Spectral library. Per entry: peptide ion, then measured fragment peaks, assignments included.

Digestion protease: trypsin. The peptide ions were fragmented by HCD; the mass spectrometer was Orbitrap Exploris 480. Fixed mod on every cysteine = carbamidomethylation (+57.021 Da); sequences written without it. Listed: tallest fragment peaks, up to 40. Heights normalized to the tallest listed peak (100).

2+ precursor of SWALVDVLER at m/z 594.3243
120.080 4%
130.064 11%
132.079 15%
157.059 3%
157.132 3% <int AL-28>
159.090 6% <imm(W)>
171.111 3%
175.117 11% <y(1)>
181.096 3%
185.127 3% <int AL>
187.085 24%
187.106 2%
199.107 2%
216.096 2%
228.095 14%
246.121 57% <a(2)>
258.120 2% <int WA>
274.116 63% <b(2)>
304.158 2% <y(2)>
327.139 2% <b(3)-18>
328.162 2%
345.152 37% <b(3)>
400.214 3% <y(3)-17>
417.241 4% <y(3)>
430.240 3% <a(4)>
458.236 4% <b(4)>
484.319 3%
498.284 2%
516.309 18% <y(4)>
631.335 32% <y(5)>
670.395 2%
694.347 4%
730.402 49% <y(6)>
841.407 6%
843.484 48% <y(7)>
914.521 100% <y(8)>
915.760 2%
988.475 6%
989.493 3%
1089.528 3%
P(correct): 0.99

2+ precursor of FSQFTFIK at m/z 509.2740
120.080 100% <imm(F)>
129.101 4% <y(1)-18>
130.085 6% <y(1)-17>
136.075 3%
147.112 10% <y(1)>
159.091 2%
162.090 6%
170.059 2%
175.118 2%
183.148 2%
207.111 20% <a(2)>
216.096 4% <int SQ>
221.126 2% <int FT-28>
231.111 2% <int FT-18>
235.106 7% <b(2)>
249.122 3% <int FT>
260.196 5% <y(2)>
276.133 2% <int QF>
345.154 3% <b(3)-18>
359.167 2%
363.164 3% <b(3)>
378.180 4% <int FTF-18>
383.217 4% <y(6)-18^2>
396.188 2% <int FTF>
407.263 7% <y(3)>
427.223 2% <y(7)-17^2>
446.203 2%
506.238 2%
507.223 2%
575.260 2%
593.268 3% <b(5)-18>
619.329 2%
655.376 16% <y(5)>
765.428 2% <y(6)-18>
766.410 9% <y(6)-17>
783.433 13% <y(6)>
830.470 2%
852.460 2% <y(7)-18>
853.443 4% <y(7)-17>
870.466 24% <y(7)>
P(correct): 0.99

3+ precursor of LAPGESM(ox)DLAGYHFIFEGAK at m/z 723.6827
120.080 14% <imm(F)>
129.101 19% <y(1)-18>
130.085 7% <y(1)-17>
136.074 19% <imm(Y)>
147.112 15% <y(1)>
155.080 8% <int PG>
157.132 17% <a(2)>
175.118 7%
185.127 13% <b(2)>
275.169 11% <y(3)>
284.122 11% <int PGE>
474.747 7% <y(8)^2>
551.279 7% <y(5)>
587.739 8%
620.307 9% <y(11)^2>
640.968 16%
656.630 6%
661.277 8%
662.303 100% <y(18)^3>
664.361 11% <y(6)>
676.845 6% <y(12)^2>
811.430 20% <y(7)>
812.412 7%
851.397 8% <y(15)^2>
852.397 8%
854.891 7%
856.376 6%
879.437 7%
912.933 16%
916.418 6%
944.428 15% <y(17)^2>
946.448 6%
946.964 6%
947.479 8%
948.485 11% <y(8)>
960.955 11% <y(18)-64^2>
992.950 18% <y(18)^2>
1037.417 6%
1168.561 10% <y(10)>
1239.604 9% <y(11)>
P(correct): 0.99

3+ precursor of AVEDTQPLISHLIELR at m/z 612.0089
120.080 13%
129.102 5%
142.566 5%
143.117 100% <a(2)>
171.111 37% <b(2)>
175.118 8% <y(1)>
180.371 5%
183.148 5% <int PL-28>
199.179 6%
211.143 10% <int PL>
215.136 7%
217.081 7% <int DT>
230.110 7%
245.076 6% <int ED>
266.276 5%
288.202 12% <y(2)>
290.699 5%
324.231 5%
328.116 7%
345.139 8% <int DTQ>
397.447 6%
488.774 5%
490.796 6% <y(8)^2>
585.300 6%
587.325 5%
595.864 44% <y(10)^2>
643.419 6% <y(5)>
651.380 8% <y(11)-17^2>
767.930 6% <y(13)^2>
823.445 6% <y(14)-18^2>
823.941 8% <y(14)-17^2>
832.447 11% <y(14)^2>
867.492 28% <y(7)>
980.572 12% <y(8)>
1190.718 45% <y(10)>
1192.745 7%
P(correct): 0.99